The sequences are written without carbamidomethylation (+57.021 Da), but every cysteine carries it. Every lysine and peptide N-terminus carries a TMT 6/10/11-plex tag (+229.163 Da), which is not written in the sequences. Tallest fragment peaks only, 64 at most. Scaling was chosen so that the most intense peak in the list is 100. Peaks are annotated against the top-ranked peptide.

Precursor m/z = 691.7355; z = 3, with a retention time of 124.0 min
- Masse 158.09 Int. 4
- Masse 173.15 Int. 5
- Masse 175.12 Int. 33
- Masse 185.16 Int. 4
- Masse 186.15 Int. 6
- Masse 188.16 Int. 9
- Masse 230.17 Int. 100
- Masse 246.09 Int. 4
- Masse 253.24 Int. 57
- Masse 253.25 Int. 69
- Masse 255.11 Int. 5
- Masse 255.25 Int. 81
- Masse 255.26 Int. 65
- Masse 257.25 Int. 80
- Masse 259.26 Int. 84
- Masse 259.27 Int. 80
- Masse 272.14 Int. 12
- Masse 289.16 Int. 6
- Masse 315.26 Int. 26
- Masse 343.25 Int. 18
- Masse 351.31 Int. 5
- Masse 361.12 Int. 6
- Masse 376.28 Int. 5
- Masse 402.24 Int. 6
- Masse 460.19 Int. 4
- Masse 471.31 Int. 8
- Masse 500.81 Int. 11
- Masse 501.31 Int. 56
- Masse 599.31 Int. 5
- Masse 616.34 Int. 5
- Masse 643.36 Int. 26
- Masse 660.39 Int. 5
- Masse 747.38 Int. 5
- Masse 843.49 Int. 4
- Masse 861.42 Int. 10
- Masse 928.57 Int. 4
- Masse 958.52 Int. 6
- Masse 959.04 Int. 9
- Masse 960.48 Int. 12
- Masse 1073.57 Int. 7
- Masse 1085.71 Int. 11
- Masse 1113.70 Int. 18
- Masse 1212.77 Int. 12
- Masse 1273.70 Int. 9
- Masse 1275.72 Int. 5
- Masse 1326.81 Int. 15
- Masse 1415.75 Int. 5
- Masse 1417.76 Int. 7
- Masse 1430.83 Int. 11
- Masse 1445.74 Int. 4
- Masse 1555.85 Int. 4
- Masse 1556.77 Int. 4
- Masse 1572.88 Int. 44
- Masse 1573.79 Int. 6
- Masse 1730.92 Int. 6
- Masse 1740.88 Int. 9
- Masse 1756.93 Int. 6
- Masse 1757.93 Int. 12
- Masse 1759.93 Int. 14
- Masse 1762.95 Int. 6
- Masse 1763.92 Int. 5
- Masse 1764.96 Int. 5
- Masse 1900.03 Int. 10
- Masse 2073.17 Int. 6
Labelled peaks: y1-NH3 = 158.09, y1 = 175.12, intact tag = 230.17, y2-NH3 = 272.14, y2 = 289.16, a1 = 315.26, b1 = 343.25, int(NMD) = 361.12, y3 = 402.24, int(VNMD) = 460.19, b2 = 471.31, b5 2+ = 500.81, y4 = 501.31, y5-NH3 = 599.31, y5 = 616.34, b4 = 643.36, y6 = 747.38, y7 = 861.42, y9 = 1073.57, a6 = 1085.71, b6 = 1113.70, b7 = 1212.77, b8 = 1326.81, y10 = 1430.83, b10-NH3 = 1555.85, b10 = 1572.88, y13 = 1730.92
Assignment: IQGDKLVNMDVLNR, probability 99%
PTMs: only the fixed ones
Monoisotopic mass: 2072.1818 Da
Error: +1.4 ppm
Bond coverage: 12 of 13
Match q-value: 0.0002
Protein match: Vitellogenin (MGAL_10B083961, A0A8B6F3S5)
Residues whose order the peaks leave open: G3-D4

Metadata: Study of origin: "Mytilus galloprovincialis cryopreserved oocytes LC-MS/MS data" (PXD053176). Sampled organism(s): Mytilus galloprovincialis. Recorded for this sample: material: oocytes; multiplexed conditions: seawater control, DMSO 1.5 M, ethylene glycol 1.5 M, each cryoprotectant with flash freezing or monitored slow freezing; fraction: 6. The protease used was trypsin. Which instrument? LTQ Orbitrap Elite.